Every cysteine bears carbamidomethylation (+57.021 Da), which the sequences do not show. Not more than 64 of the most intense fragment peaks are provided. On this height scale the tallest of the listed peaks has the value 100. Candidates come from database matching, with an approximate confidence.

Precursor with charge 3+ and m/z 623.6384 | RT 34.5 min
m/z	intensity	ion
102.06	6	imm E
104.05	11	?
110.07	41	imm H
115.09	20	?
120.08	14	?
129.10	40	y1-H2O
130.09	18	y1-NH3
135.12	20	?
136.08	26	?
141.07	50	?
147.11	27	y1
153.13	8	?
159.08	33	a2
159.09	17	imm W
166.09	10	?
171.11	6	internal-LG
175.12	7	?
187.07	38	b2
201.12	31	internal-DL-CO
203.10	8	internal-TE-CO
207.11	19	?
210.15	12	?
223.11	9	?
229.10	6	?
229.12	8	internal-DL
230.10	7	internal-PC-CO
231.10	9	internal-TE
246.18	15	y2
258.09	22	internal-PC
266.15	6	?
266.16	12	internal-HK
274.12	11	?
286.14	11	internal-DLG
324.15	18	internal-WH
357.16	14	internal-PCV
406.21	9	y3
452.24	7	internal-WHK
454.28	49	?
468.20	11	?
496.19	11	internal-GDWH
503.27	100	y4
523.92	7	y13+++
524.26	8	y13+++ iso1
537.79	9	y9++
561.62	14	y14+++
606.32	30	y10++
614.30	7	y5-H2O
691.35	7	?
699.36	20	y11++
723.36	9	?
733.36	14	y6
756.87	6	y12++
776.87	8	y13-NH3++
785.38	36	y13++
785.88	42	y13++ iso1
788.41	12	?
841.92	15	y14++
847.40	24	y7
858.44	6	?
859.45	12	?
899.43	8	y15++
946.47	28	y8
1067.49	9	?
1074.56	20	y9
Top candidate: ADLGDWHKVNTEPCVK - secure
Mods: only the fixed ones; Chemical formula: C81H125N23O26S; Theoretical neutral mass: 1867.8887 Da; Error: +2.5 ppm; Explained intensity: 70%; Backbone bonds with an ion: 14 of 15; Protein match: Titin (Ttn, A2ASS6); Protein positions: 30084-30099; Order not shown by the fragments: T11-E12

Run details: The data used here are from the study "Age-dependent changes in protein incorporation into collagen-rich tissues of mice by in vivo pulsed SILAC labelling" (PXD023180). Origin (species): Mus musculus. Conditions of this sample: treatment: pulsed SILAC heavy lysine diet. Proteolysis was carried out with trypsin. The fragmentation method was HCD.